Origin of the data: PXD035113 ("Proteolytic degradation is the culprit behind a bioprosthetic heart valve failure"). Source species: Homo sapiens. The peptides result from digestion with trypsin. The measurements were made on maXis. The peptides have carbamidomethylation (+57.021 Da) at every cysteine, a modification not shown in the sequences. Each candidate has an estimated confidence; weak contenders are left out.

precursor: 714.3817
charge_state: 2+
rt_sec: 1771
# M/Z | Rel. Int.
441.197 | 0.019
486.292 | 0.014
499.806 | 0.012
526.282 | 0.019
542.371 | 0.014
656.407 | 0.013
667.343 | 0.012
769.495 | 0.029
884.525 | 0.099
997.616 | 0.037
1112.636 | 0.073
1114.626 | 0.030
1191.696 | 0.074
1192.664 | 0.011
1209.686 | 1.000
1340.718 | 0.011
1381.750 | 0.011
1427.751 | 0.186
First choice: SMPDIDLNLKGPK
Conf.: 0.50
Alternatives: SMPDLDLNLKGPK (confidence 0.50)
These differ only by I and L, which have the same mass.
Measured neutral mass: 1426.749 Da
Peak identities (first sequence): {"542.371": "y5", "656.407": "y6", "769.495": "y7", "884.525": "y8", "997.616": "y9", "1112.636": "y10", "1209.686": "y11", "1340.718": "y12", "1191.696": "y11-H2O", "1192.664": "y11-NH3", "441.197": "PDID internal"}